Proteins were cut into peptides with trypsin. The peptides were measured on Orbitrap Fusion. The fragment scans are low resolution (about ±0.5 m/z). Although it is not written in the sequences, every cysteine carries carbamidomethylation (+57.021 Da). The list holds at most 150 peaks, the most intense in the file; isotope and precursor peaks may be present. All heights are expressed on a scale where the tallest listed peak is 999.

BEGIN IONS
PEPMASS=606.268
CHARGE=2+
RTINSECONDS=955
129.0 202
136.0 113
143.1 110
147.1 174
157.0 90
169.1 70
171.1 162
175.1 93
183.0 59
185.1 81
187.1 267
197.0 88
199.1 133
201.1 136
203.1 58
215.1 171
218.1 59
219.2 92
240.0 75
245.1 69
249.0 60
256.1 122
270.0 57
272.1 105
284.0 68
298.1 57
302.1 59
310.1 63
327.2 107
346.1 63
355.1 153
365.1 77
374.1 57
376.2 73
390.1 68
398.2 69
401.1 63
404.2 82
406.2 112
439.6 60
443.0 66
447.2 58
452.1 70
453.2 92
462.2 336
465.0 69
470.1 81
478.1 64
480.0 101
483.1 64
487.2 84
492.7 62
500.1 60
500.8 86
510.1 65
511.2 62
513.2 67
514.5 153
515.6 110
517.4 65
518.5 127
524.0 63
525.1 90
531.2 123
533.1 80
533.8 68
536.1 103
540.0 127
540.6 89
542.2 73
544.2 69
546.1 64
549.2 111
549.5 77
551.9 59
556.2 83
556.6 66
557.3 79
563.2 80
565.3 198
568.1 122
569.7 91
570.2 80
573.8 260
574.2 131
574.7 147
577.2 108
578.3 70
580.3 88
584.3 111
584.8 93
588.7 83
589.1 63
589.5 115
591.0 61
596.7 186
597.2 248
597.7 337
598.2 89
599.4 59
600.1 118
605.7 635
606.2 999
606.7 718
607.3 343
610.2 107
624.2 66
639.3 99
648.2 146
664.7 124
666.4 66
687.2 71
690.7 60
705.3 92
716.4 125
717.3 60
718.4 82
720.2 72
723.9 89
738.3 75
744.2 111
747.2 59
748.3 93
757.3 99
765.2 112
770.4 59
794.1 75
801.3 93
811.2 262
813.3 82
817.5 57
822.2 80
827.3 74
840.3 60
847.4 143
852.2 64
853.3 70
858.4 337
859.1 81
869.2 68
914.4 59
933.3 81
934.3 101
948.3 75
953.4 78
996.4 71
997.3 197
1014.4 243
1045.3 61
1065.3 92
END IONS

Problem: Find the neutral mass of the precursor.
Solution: 1210.521 Da, found by subtracting 1.00728 from the m/z and multiplying the difference by 2.

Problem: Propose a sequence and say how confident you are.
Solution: VDGEYADPAM(+15.99)K 99%

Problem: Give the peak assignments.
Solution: 129.0 y1-H2O, 136.0 Y immonium, 147.1 y1, 187.1 a2, 197.0 b2-H2O, 215.1 b2, 272.1 b3, 365.1 y3, 401.1 b4, 406.2 y7(2+), 462.2 y4, 546.1 b5-H2O, 577.2 y5, 597.2 precursor-H2O(2+), 648.2 y6, 811.2 y7, 847.4 b8, 997.3 y9, 1065.3 b10

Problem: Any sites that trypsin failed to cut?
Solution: The peptide contains none.

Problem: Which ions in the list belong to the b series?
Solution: b2, b3, b4, b8 and b10.

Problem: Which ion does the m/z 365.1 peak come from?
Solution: m/z 365.1 is assigned as y3, that is, the last 3 residues (AMK), charge 1+.